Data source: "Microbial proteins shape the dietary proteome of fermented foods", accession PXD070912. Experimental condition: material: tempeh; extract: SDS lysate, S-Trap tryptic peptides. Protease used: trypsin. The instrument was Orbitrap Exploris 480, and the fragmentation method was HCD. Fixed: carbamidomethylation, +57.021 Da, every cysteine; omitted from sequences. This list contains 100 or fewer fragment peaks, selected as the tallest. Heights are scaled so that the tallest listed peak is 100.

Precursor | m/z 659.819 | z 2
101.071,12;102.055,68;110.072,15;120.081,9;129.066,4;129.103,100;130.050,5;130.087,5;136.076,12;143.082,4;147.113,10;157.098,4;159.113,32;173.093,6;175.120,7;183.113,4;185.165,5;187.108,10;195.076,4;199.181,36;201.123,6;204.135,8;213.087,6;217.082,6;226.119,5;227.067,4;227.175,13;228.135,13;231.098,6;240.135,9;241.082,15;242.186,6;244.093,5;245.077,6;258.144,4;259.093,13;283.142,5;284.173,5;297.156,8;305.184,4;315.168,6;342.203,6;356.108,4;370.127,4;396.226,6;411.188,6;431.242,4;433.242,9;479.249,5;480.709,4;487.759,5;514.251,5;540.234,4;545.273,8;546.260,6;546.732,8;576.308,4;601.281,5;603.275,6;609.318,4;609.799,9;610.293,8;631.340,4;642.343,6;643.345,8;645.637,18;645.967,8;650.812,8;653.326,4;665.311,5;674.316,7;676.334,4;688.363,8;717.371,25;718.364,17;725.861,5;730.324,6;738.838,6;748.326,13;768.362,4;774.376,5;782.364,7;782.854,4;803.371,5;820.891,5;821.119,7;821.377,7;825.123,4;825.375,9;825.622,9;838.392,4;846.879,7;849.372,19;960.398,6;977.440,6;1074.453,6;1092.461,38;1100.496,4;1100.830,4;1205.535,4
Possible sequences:
* LLDQTSDDFHK (0.99)
PTMs: none
Molecular formula: C57H87N15O21
Explained intensity: 37%
Order taken from the database: S6-D7
Marked peaks:
* 147.113 = y1+
* 284.173 = y2+
* 431.242 = y3+
* 546.260 = y4+
* 748.326 = y6+
* 849.372 = y7+
* 977.440 = y8+
* 1092.461 = y9+
* 546.732 = y9++
* 1205.535 = y10+
* 603.275 = y10++
* 227.175 = b2+
* 342.203 = b3+
* 129.103 = y1-H2O+
* 130.087 = y1-NH3+
* 730.324 = y6-H2O+
* 960.398 = y8-NH3+
* 480.709 = y8-NH3++
* 1074.453 = y9-H2O+
* 199.181 = a2+
* 650.812 = precursor-H2O++
* 101.071 = imm. Q
* 110.072 = imm. H
* 120.081 = imm. F